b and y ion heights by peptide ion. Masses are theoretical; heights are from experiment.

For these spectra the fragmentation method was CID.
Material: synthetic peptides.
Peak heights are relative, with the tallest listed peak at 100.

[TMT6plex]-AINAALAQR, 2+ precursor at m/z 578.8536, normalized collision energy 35
175.1190[13] y1
301.2073[45] b1
303.1775[3] y2
374.2146[8] y3
414.2914[29] b2
487.2987[10] y4
528.3343[32] b3
558.3358[23] y5
599.3714[34] b4
629.3729[19] y6
670.4086[100] b5
743.4158[53] y7
783.4926[81] b6
854.5297[54] b7
856.4999[56] y8
982.5883[30] b8

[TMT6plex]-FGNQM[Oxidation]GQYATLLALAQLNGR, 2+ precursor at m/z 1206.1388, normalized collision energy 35
346.1833[4] y3
377.2386[17] b1
434.2601[8] b2
459.2674[15] y4
548.3030[23] b3
585.3537[4] y11 2+
587.3260[36] y5
620.8723[6] y12 2+
658.3631[62] y6
676.3616[47] b4
702.4039[58] y13 2+
766.4332[4] y14 2+
771.4471[70] y7
794.9439[2] y15 2+
823.3970[11] b5
842.4843[100] y8
868.4616[4] y16 2+
880.4185[6] b6
932.4909[4] y17 2+
955.5684[70] y9
989.5124[19] y18 2+
1008.4771[25] b7
1018.0231[8] y19 2+
1068.6523[55] y10
1169.7001[75] y11
1171.5404[30] b8
1240.7372[66] y12
1242.5775[34] b9
1343.6251[19] b10
1403.8005[62] y13
1456.7092[21] b11
1531.8591[17] y14
1569.7933[36] b12
1588.8806[60] y15
1640.8304[26] b13
1735.9160[11] y16
1753.9144[19] b14
1824.9515[15] b15
1863.9745[8] y17
1953.0101[8] b16
1978.0175[2] y18

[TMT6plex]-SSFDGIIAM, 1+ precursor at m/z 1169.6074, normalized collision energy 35
404.2343[3] b2
551.3027[5] b3
666.3297[100] b4
723.3511[29] b5
836.4351[83] b6
949.5192[98] b7
1020.5563[91] b8

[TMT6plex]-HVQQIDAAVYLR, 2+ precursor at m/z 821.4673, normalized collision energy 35
288.2030[2] y2
367.2291[26] b1
404.2216[3] y7 2+
451.2664[5] y3
466.2975[26] b2
475.7665[16] b6 2+
511.2850[16] b7 2+
546.8036[18] b8 2+
550.3348[4] y4
594.3561[14] b3
596.3378[5] b9 2+
621.3719[6] y5
692.4090[100] y6
722.4147[20] b4
807.4359[18] y7
835.4988[8] b5
920.5200[15] y8
950.5257[78] b6
1021.5628[6] b7
1048.5786[12] y9
1092.6000[12] b8
1176.6372[31] y10
1191.6683[17] b9
1275.7056[39] y11
1354.7317[6] b10
1467.8157[10] b11

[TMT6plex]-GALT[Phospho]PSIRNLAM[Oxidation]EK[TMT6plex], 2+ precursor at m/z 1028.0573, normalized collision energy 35
358.2288[7] b2
376.2757[11] y1
471.3128[7] b3
505.3183[3] y2
553.3021[5] b8 2+
652.3268[7] b4
653.8712[4] y9 2+
702.3841[16] b11 2+
723.3909[4] y4
792.9045[1] y11 2+
836.4749[3] y5
840.4231[21] b13 2+
849.4466[2] y12 2+
884.9651[2] y13 2+
949.4957[21] b7
950.5178[22] y6
1105.5968[4] b8
1106.6189[12] y7
1219.6398[5] b9
1306.7350[1] y9
1332.7239[2] b10
1403.7610[100] b11
1584.8018[2] y11
1679.8389[4] b13
1697.8859[1] y12

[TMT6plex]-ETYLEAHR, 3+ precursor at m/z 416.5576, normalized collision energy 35
156.5926[3] y2 2+
175.1190[10] y1
192.1111[10] y3 2+
256.6324[8] y4 2+
312.1779[20] y2
313.1745[30] y5 2+
359.2128[12] b1
383.2150[63] y3
394.7061[15] y6 2+
445.2299[4] y7 2+
460.2605[29] b2
512.2576[93] y4
537.2769[9] b7 2+
623.3238[100] b3
625.3416[22] y5
736.4079[24] b4
865.4504[7] b5
936.4876[3] b6

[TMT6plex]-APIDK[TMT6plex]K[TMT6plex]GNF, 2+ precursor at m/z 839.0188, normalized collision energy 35
301.2073[18] b1
398.2601[1] b2
492.3181[1] b5 2+
511.3441[4] b3
526.3369[57] y5 2+
583.8503[2] y6 2+
626.3711[70] b4
640.3923[4] y7 2+
670.9471[12] b6 2+
688.9188[100] y8 2+
694.4086[6] y4
699.4578[10] b7 2+
756.4792[67] b8 2+
983.6290[3] b5
1051.6664[71] y5
1166.6934[9] y6
1376.8302[36] y8

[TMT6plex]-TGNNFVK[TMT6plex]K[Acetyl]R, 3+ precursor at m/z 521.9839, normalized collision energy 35
173.1159[2] y2 2+
175.1190[16] y1
331.2179[13] b1
345.2245[10] y2
351.7448[6] y3 2+
388.2393[7] b2
401.2790[10] y4 2+
474.8132[12] y5 2+
502.2823[30] b3
531.8347[6] y6 2+
588.8561[14] y7 2+
610.3636[73] b7 2+
616.3252[43] b4
617.3669[51] y8 2+
695.4164[100] b8 2+
702.4824[17] y3
763.3936[16] b5
801.5508[7] y4
862.4620[5] b6
948.6192[1] y5
1062.6621[1] y6
1233.7266[2] y8

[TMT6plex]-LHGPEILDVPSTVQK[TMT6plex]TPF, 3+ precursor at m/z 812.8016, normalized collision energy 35
263.1390[10] y2
343.2543[8] b1
364.1867[5] y3
382.2186[6] b5 2+
425.2552[5] y5 2+
438.7607[9] b6 2+
480.3132[3] b2
495.3027[8] b7 2+
537.3347[2] b3
552.8162[64] b8 2+
602.3504[81] b9 2+
617.3557[53] y9 2+
634.3874[1] b4
650.8768[9] b10 2+
666.8899[8] y10 2+
694.3928[3] b11 2+
721.4446[17] y4
724.4033[5] y11 2+
744.9166[6] b12 2+
763.4300[11] b5
780.9454[26] y12 2+
794.4508[25] b13 2+
837.4874[1] y13 2+
849.5032[26] y5
858.4801[22] b14 2+
876.5141[3] b6
902.0087[2] y14 2+
948.5716[18] y6
950.5351[2] y15 2+
979.0458[3] y16 2+
989.5981[5] b7
1037.1090[43] b15 2+
1047.5753[11] y17 2+
1049.6193[5] y7
1087.6329[100] b16 2+
1104.6251[12] b8
1136.6512[2] y8
1203.6935[39] b9
1233.7041[31] y9
1332.7725[1] y10
1447.7994[1] y11

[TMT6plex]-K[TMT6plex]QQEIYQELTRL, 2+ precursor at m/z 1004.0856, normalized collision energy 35
389.2507[4] y3
502.3347[22] y4
587.4281[26] b1
624.8713[6] b6 2+
631.3774[10] y5
646.8459[4] y10 2+
688.9006[26] b7 2+
715.4867[16] b2
753.4219[52] b8 2+
759.4359[60] y6
809.9639[20] b9 2+
843.5453[18] b3
860.4877[14] b10 2+
922.4993[36] y7
938.5383[100] b11 2+
972.5878[76] b4
1035.5834[32] y8
1085.6719[26] b5
1164.6259[12] y9
1248.7352[16] b6
1292.6844[12] y10
1376.7938[12] b7
1420.7430[22] y11
1505.8364[26] b8
1618.9205[8] b9
1719.9681[4] b10

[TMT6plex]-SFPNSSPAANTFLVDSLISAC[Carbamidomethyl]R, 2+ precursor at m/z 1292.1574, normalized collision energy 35
406.1867[2] y3
464.2707[18] b2
493.2188[9] y4
561.3234[1] b3
606.3028[5] y5
675.3663[10] b4
719.3868[4] y6
762.3984[12] b5
806.4189[100] y7
819.4194[3] y15 2+
849.4304[33] b6
867.9458[2] y16 2+
911.4618[1] y17 2+
921.4459[27] y8
946.4832[2] b7
1017.5203[13] b8
1020.5143[18] y9
1060.5256[11] y20 2+
1088.5574[15] b9
1133.5983[23] y10
1134.0599[11] y21 2+
1202.6003[13] b10
1280.6667[5] y11
1303.6479[3] b11
1381.7144[14] y12
1450.7164[10] b12
1495.7573[17] y13
1563.8004[12] b13
1566.7944[14] y14
1637.8315[5] y15
1662.8689[12] b14
1734.8843[55] y16
1777.8959[40] b15
1821.9164[10] y17
1864.9279[2] b16
1908.9484[7] y18
1978.0120[2] b17

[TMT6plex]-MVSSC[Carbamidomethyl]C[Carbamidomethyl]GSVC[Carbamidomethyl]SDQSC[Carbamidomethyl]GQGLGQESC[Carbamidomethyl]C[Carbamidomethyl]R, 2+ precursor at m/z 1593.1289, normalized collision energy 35
460.2791[2] b2
495.1802[1] y3
547.3112[4] b3
582.2123[12] y4
634.3431[3] b4
711.2549[4] y5
794.3738[3] b5
839.3135[3] y6
896.3349[19] y7
954.4045[6] b6
1009.4190[5] y8
1011.4259[6] b7
1066.4404[27] y9
1098.4580[19] b8
1116.4303[1] y20 2+
1194.4990[2] y10
1196.4456[4] y21 2+
1197.5264[23] b9
1251.5205[18] y11
1319.9769[2] y23 2+
1357.5570[12] b10
1411.5511[13] y12
1413.0271[5] y25 2+
1444.5890[8] b11
1498.5831[21] y13
1559.6160[100] b12
1626.6417[58] y14
1687.6746[14] b13
1741.6687[8] y15
1774.7065[7] b14
1828.7007[10] y16
1934.7372[6] b15
1988.7313[19] y17
1991.7587[4] b16